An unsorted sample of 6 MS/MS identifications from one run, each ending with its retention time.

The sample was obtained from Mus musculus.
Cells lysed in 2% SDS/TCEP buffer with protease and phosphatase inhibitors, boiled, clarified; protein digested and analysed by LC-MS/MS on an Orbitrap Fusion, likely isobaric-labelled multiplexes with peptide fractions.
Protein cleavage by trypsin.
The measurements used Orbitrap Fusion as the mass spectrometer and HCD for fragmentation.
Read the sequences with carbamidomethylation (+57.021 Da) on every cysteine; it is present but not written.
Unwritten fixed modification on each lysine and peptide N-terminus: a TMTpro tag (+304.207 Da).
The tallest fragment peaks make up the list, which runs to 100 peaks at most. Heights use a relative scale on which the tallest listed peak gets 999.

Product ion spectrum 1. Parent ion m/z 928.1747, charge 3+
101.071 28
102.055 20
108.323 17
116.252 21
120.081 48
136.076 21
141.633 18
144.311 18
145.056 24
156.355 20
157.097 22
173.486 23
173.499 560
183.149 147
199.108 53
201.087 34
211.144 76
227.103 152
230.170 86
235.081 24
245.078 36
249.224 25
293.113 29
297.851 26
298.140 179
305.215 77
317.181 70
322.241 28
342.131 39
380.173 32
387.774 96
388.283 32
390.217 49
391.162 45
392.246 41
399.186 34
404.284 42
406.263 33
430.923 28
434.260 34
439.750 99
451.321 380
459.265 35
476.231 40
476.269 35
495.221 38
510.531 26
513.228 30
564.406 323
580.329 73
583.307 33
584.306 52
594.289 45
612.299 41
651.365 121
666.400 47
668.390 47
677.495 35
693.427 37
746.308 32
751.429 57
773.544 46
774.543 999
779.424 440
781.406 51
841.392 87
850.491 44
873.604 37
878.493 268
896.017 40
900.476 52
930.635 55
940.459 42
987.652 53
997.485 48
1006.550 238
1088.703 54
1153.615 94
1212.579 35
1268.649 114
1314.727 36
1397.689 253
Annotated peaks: 451.321 is y1, 564.406 is y2, 677.495 is y3, 774.543 is y4, 387.774 is y4^2+, 873.604 is y5, 930.635 is y6, 987.652 is y7, 1088.703 is y8, 693.427 is y11^2+, 392.246 is b1, 580.329 is b3, 651.365 is b4, 779.424 is b5, 878.493 is b6, 1006.550 is b7, 1153.615 is b8, 1268.649 is b9, 1397.689 is b10, 751.429 is a5, 157.097 is int(GV), 183.149 is int(PI-CO), 199.108 is int(EP-CO), 201.087 is int(EA), 211.144 is int(PI), 227.103 is int(EP), 245.078 is int(DE), 298.140 is int(PEA), 342.131 is int(DEP), 391.162 is int(QFD), 399.186 is int(PEAT), 513.228 is int(PEATGG), 101.071 is imm. Q, 102.055 is imm. E, 120.081 is imm. F, 305.215 is whole tag
Possible sequences:
* SSTAQVQFDEPEATGGVPILK (confidence 99%)
Elution time: 210.4 minutes

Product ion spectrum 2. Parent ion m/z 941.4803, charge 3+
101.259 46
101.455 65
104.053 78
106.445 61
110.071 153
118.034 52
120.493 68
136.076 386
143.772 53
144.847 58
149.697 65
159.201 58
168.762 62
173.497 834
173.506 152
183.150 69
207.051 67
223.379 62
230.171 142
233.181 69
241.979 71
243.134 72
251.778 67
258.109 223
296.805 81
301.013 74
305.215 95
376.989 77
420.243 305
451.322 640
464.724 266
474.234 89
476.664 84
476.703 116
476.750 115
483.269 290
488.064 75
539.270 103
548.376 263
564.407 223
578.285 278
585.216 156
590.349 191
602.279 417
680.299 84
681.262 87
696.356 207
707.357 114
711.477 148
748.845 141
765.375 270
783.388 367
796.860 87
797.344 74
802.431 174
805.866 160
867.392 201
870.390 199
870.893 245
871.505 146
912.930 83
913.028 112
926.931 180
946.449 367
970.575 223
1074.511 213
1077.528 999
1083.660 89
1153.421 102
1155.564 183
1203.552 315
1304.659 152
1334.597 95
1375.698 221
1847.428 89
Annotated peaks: 451.322 is y1, 564.407 is y2, 711.477 is y3, 871.505 is y4, 970.575 is y5, 1083.660 is y6, 420.243 is b1, 590.349 is b3, 802.431 is b5, 1155.564 is b8, 578.285 is b8^2+, 748.845 is b11^2+, 805.866 is b12^2+, 870.390 is b13^2+, 926.931 is b14^2+, 796.860 is b12-H2O^2+, 585.216 is int(PEDNE), 110.071 is imm. H, 305.215 is whole tag, 870.893 is b13^2+ M+1
Possible sequences:
* N(+0.98)GLPDHTDPEDNEIVCFLK (confidence 99%)
Elution time: 237.4 minutes

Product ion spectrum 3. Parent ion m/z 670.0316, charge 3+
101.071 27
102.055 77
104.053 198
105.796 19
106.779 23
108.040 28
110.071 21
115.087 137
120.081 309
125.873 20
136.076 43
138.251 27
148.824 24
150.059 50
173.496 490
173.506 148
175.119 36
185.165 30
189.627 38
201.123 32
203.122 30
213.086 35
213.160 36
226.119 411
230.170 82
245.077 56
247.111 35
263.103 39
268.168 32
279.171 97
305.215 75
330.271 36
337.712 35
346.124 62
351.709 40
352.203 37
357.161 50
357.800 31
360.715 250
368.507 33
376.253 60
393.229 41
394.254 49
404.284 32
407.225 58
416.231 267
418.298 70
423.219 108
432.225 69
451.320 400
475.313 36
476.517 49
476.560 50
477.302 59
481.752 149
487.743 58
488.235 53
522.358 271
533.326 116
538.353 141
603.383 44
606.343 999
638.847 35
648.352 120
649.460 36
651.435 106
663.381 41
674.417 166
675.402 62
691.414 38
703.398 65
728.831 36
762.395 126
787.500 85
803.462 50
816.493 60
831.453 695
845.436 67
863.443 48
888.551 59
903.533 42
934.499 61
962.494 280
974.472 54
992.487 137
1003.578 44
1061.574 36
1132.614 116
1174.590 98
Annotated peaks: 451.320 is y1, 522.358 is y2, 816.493 is y4, 903.533 is y5, 418.298 is b1, 533.326 is b2, 648.352 is b3, 762.395 is b4, 863.443 is b5, 992.487 is b6, 845.436 is b5-H2O, 974.472 is b6-H2O, 1174.590 is b8-H2O, 102.055 is imm. E, 120.081 is imm. F, 305.215 is whole tag
Possible sequences:
* LDN(+0.98)NTELSFFAK (confidence 98%)
Elution time: 257.6 minutes

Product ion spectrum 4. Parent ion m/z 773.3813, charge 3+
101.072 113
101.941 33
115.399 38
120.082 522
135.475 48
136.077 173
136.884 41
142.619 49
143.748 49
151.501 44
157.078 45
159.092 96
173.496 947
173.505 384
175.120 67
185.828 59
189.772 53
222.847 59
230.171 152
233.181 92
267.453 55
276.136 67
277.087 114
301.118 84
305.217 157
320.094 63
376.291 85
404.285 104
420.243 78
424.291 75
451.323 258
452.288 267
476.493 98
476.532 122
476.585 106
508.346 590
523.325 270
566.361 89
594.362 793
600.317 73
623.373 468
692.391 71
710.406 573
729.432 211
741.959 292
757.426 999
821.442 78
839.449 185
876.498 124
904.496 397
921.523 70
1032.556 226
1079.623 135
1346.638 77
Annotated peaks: 451.323 is y1, 508.346 is y2, 623.373 is y3, 710.406 is y4, 839.449 is y5, 452.288 is b1, 523.325 is b2, 594.362 is b3, 757.426 is b4, 904.496 is b5, 1032.556 is b6, 692.391 is y4-H2O, 821.442 is y5-H2O, 424.291 is a1, 566.361 is a3, 729.432 is a4, 876.498 is a5, 276.136 is int(FQ), 277.087 is int(M(+15.99)E), 301.118 is int(QGD), 320.094 is int(GDM(+15.99)), 101.072 is imm. Q, 120.082 is imm. F, 136.077 is imm. Y, 305.217 is whole tag
Possible sequences:
* FAAYFQQGDM(+15.99)ESN(+0.98)GK (confidence 99%)
Elution time: 172.6 minutes

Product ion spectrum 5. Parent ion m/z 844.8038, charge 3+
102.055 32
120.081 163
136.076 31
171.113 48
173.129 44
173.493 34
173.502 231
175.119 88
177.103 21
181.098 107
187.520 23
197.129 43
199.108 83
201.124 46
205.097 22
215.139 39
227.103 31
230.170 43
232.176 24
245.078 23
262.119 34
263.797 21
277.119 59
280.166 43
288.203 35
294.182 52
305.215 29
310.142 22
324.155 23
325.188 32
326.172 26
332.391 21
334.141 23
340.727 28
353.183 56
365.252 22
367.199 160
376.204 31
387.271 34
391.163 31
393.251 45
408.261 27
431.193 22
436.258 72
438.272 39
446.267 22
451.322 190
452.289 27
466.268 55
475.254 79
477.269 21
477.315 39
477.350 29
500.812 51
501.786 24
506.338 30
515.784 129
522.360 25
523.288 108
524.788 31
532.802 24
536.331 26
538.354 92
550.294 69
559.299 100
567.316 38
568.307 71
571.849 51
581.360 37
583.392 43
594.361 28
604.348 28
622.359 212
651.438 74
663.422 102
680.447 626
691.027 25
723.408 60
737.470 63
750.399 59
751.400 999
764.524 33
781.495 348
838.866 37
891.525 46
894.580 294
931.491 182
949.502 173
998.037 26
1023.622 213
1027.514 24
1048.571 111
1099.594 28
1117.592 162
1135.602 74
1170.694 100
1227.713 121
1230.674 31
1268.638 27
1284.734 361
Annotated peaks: 175.119 is y1, 288.203 is y2, 387.271 is y3, 583.392 is y5, 680.447 is y6, 340.727 is y6^2+, 781.495 is y7, 894.580 is y8, 1023.622 is y9, 1170.694 is y10, 1227.713 is y11, 1284.734 is y12, 436.258 is b1, 523.288 is b2, 622.359 is b3, 751.400 is b4, 949.502 is b6, 1048.571 is b7, 1135.602 is b8, 663.422 is y6-NH3, 604.348 is b3-H2O, 931.491 is b6-H2O, 1117.592 is b8-H2O, 1230.674 is b9-H2O, 408.261 is a1, 594.361 is a3, 723.408 is a4, 171.113 is int(LG), 173.129 is int(TV-CO), 177.103 is int(GF-CO), 181.098 is int(PT-H2O), 197.129 is int(PV), 199.108 is int(PT), 201.124 is int(TV), 205.097 is int(GF), 215.139 is int(IT), 227.103 is int(Q(+0.98)P), 262.119 is int(GGF), 277.119 is int(FE), 294.182 is int(PPV), 326.172 is int(VQ(+0.98)P), 334.141 is int(GFE), 391.163 is int(GGFE), 393.251 is int(PPVV), 506.338 is int(PPVVL), 102.055 is imm. E, 120.081 is imm. F, 305.215 is whole tag
Possible sequences:
* MSVQ(+0.98)PTVSLGGFEITPPVVLR (confidence 99%)
Elution time: 316.3 minutes

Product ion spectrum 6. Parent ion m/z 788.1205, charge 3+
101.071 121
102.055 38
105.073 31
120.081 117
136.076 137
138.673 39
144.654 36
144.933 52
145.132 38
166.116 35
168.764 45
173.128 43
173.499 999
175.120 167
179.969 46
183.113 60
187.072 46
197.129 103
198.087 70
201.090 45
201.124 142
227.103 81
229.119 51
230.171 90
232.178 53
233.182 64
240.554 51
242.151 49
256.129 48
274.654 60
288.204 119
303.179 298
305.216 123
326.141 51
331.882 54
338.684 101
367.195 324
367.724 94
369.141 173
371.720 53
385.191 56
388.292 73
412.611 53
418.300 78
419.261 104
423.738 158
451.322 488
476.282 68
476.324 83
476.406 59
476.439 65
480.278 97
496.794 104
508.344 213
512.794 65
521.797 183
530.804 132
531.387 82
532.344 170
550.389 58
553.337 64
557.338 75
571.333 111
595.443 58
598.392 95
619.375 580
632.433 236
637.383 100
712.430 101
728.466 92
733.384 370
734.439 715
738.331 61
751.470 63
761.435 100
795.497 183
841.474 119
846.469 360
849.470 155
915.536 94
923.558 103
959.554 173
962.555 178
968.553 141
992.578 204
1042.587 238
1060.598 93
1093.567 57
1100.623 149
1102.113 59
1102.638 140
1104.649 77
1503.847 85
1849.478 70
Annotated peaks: 451.322 is y1, 508.344 is y2, 637.383 is y3, 734.439 is y4, 367.724 is y4^2+, 849.470 is y5, 962.555 is y6, 733.384 is b5, 846.469 is b6, 959.554 is b7, 1060.598 is b8, 619.375 is y3-H2O, 1042.587 is b8-H2O, 101.071 is imm. Q, 102.055 is imm. E, 305.216 is whole tag
Possible sequences:
* DAGQGLLTVQILDPEGK (confidence 99%)
Elution time: 266.6 minutes